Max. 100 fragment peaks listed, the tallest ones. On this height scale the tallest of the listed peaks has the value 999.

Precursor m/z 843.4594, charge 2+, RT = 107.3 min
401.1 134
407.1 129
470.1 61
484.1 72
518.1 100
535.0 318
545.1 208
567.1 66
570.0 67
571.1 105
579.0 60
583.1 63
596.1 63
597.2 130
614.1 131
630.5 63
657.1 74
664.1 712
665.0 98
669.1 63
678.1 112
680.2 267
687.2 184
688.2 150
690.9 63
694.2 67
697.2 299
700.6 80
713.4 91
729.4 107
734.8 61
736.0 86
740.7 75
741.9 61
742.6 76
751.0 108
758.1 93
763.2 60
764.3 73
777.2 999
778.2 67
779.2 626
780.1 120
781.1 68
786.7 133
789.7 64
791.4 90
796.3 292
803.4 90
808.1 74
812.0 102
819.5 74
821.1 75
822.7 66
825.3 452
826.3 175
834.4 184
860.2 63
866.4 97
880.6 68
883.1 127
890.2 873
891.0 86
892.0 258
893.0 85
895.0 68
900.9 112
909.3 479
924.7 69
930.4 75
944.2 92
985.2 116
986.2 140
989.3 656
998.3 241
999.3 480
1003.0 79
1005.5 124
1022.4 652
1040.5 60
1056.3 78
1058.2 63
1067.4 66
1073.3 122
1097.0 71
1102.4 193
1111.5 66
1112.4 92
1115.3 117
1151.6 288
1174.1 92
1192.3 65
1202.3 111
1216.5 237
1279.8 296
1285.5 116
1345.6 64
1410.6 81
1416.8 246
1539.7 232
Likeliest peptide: GLVAENLVILEQMEK
Estimated confidence: 0.99
Theoretical neutral mass: 1684.9070 Da; Bond coverage: 12 of 14; From protein: Vomeronasal secretory protein 1 (Lcn3, Q62471); Residues: 153-167; Observed mass: 1684.904 Da
Assignments: 407.1 is y3, 470.1 is b5, 518.1 is y4-17, 535.0 is y4, 567.1 is b6-17, 664.1 is y5, 665.0 is y5+i, 680.2 is b7-17, 697.2 is b7, 777.2 is y6, 779.2 is b8-17, 780.1 is b8-17+i, 796.3 is b8, 834.4 is precursor-18^2, 890.2 is y7, 909.3 is b9, 989.3 is y8, 1005.5 is b10-17, 1022.4 is b10, 1102.4 is y9, 1151.6 is b11, 1216.5 is y10, 1345.6 is y11, 1410.6 is b13, 1416.8 is y12, 1539.7 is b14

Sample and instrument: Peptides were generated by digestion with trypsin. MS instrument: Orbitrap Fusion Lumos | fragmentation: CID. Low-resolution MS/MS; allow 0.5 m/z on fragment masses.